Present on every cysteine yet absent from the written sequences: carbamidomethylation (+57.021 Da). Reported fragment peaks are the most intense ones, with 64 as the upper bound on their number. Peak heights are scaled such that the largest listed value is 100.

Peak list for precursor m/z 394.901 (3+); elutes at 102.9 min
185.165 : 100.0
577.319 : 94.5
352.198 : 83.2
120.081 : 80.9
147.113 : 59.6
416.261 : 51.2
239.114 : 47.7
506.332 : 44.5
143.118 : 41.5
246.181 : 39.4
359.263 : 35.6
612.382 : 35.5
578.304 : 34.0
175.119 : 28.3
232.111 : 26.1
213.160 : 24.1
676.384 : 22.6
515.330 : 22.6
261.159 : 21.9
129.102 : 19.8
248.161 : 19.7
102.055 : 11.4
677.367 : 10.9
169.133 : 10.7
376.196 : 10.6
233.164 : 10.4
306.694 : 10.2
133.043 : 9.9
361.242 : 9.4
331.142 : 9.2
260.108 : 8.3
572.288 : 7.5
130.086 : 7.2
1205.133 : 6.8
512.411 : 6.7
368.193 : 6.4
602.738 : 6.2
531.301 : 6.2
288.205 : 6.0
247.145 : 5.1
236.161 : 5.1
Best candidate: THLPEVFLVK, 99%
Mods: none
Elemental formula: C57H91N13O14
Theoretical neutral mass: 1181.6808 Da
Share of listed intensity explained: 55%
Bonds covered: 6 of 9
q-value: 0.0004
From protein: Vitamin D-binding protein (GC, F6WR51)
Residues: 370-379
Protein's organism: Macaca mulatta
Peaks accounted for:
185.165 : 100.0 int LV-CO
577.319 : 94.5 ?
352.198 : 83.2 b3
120.081 : 80.9 immonium F
147.113 : 59.6 y1
416.261 : 51.2 ?
239.114 : 47.7 b2
506.332 : 44.5 y4
143.118 : 41.5 ?
246.181 : 39.4 y2
359.263 : 35.6 y3
612.382 : 35.5 ?
578.304 : 34.0 ?
175.119 : 28.3 ?
232.111 : 26.1 ?
213.160 : 24.1 int LV
676.384 : 22.6 ?
515.330 : 22.6 ?
261.159 : 21.9 int FL
129.102 : 19.8 y1-H2O
248.161 : 19.7 ?
102.055 : 11.4 immonium E
677.367 : 10.9 b6
169.133 : 10.7 ?
376.196 : 10.6 ?
233.164 : 10.4 int FL-CO
306.694 : 10.2 ?
133.043 : 9.9 ?
361.242 : 9.4 ?
331.142 : 9.2 ?
260.108 : 8.3 ?
572.288 : 7.5 ?
130.086 : 7.2 y1-NH3
1205.133 : 6.8 ?
512.411 : 6.7 ?
368.193 : 6.4 ?
602.738 : 6.2 ?
531.301 : 6.2 ?
288.205 : 6.0 ?
247.145 : 5.1 int VF
236.161 : 5.1 ?

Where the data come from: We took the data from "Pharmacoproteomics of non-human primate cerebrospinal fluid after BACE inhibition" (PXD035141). The material is from Macaca mulatta. The sample: material: cerebrospinal fluid. Proteolysis: trypsin. Fragment spectra were generated by HCD and measured on Q Exactive.